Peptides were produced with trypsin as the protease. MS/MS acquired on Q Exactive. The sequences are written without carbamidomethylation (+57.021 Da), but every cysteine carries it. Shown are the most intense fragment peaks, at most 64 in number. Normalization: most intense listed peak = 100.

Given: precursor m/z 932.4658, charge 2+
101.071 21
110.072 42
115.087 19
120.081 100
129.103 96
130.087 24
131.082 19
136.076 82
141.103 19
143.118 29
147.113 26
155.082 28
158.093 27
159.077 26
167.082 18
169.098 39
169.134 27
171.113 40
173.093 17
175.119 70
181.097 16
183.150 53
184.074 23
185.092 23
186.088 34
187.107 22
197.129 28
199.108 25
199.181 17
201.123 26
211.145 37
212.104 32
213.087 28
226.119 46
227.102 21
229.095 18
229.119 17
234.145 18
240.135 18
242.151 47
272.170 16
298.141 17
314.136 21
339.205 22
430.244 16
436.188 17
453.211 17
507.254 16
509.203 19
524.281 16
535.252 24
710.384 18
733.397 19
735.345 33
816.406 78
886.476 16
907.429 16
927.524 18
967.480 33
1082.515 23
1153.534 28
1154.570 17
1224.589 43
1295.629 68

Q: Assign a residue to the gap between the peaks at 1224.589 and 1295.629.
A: Delta = 71.040; match: alanine (A) (residue mass 71.037).

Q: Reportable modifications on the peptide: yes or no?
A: No modification to report.

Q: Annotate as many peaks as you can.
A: 175.119: y1 +R | 710.384: y6 | 967.480: y8 +QE | 1082.515: y9 +D | 1153.534: y10 +A | 1224.589: y11 +A | 1295.629: y12 +A | 171.113: b2 +GL | 242.151: b3 +A | 158.093: y1-17 | 453.211: b5-17 | 143.118: a2 | 101.071: immonium Q | 120.081: immonium F

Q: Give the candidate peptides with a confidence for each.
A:
1. GLANNVAAADQELSTSFR 0.99

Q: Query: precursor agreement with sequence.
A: The error is +2.6 ppm, given a calculated m/z of 932.4634.

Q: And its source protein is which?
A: Glycolipid transfer protein HET-C2 (NCU07947, Q7S937), residues 186 to 203.

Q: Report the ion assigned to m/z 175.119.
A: m/z 175.119 is due to y1, that is, the last residue (R), charge 1+.

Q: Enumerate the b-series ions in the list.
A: b2 and b3.